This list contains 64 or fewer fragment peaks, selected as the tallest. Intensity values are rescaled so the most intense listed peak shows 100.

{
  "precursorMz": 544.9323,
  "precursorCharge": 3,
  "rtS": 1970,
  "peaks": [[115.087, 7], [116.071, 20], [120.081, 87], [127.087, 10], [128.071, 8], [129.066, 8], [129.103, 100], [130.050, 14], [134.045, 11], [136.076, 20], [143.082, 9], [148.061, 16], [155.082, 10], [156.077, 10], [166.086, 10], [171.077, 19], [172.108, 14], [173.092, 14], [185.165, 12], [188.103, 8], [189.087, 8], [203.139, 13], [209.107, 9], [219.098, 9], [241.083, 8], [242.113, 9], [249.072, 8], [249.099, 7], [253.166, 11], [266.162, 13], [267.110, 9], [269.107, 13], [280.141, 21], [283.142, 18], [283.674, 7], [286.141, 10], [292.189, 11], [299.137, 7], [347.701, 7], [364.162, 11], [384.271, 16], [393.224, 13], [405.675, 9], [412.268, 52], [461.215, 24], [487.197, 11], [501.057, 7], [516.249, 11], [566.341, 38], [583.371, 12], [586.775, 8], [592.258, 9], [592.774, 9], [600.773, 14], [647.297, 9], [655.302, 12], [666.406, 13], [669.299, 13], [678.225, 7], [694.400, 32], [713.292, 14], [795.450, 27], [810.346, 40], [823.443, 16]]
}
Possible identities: {"LRAAPGQEPPEHMAE": "confident"}
Modifications: none | Chemical formula: C69H109N21O23S | Mass error: +1.5 ppm | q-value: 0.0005 | Source protein: Sulfhydryl oxidase 1 (QSOX1, O00391) | Species: Homo sapiens | Precursor neutral mass: 1631.775 Da
Labelled peaks: b2-NH3++ at 127.087, y1-H2O at 130.050, y1 at 148.061, y2 at 219.098, b2-NH3 at 253.166, int PGQ at 283.142, b6++ at 283.674, b7++ at 347.701, int PEH at 364.162, a4 at 384.271, y7++ at 405.675, b4 at 412.268, int PPEH at 461.215, y4 at 487.197, b6 at 566.341, int PPEHM at 592.258, a7 at 666.406, b7 at 694.400, y6 at 713.292, a8 at 795.450, y7 at 810.346, b8 at 823.443

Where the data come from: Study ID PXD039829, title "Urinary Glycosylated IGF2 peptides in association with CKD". The origin of the sample is Homo sapiens. The sample: material: urine; method: CE-MS/MS, Orbitrap Velos, positive mode, HCD. The peptides went into the measurement without being digested by a protease.